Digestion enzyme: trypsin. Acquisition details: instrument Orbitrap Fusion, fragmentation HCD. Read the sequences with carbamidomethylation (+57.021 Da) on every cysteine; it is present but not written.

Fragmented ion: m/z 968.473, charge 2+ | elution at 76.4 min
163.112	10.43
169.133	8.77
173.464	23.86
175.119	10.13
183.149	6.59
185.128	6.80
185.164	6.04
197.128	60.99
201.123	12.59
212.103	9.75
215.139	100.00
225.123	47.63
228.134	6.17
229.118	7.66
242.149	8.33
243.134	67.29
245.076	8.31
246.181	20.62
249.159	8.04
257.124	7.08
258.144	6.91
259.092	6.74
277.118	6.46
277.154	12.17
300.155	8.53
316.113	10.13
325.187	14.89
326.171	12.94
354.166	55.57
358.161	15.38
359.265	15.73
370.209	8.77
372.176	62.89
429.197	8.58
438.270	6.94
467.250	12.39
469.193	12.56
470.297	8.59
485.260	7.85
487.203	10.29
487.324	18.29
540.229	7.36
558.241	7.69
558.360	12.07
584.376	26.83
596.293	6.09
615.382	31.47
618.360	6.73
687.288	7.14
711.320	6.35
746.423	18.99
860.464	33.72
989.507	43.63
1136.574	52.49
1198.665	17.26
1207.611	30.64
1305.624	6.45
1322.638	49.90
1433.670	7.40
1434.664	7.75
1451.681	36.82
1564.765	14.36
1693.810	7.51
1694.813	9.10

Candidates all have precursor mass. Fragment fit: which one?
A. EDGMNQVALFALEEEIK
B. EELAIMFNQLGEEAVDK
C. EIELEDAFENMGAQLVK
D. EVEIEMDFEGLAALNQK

C, which is EIELEDAFENMGAQLVK. Ion matches (b and y): 1 for A, 3 for B, 17 for C and 3 for D.

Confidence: 0.99
Identified fragments: 215.139 (a2+) | 225.123 (b2-H2O+) | 242.149 (int. QL) | 243.134 (b2+) | 245.076 (int. ED) | 246.181 (y2+) | 257.124 (int. GAQ) | 277.118 (int. FE) | 316.113 (int. EDA) | 354.166 (b3-H2O+) | 358.161 (int. LED) | 359.265 (y3+) | 370.209 (int. GAQL) | 372.176 (b3+) | 429.197 (int. LEDA) | 467.250 (b4-H2O+) | 470.297 (y4-NH3+) | 485.260 (b4+) | 487.203 (int. ELED) | 487.324 (y4+) | 558.360 (y5+) | 596.293 (b5-H2O+) | 615.382 (y6+) | 711.320 (b6-H2O+) | 746.423 (y7+) | 860.464 (y8+) | 989.507 (y9+) | 1136.574 (y10+) | 1207.611 (y11+) | 1305.624 (y12-NH3+) | 1322.638 (y12+) | 1433.670 (y13-H2O+) | 1434.664 (y13-NH3+) | 1451.681 (y13+) | 1564.765 (y14+) | 1693.810 (y15+) | 1694.813 (y15+ isotope)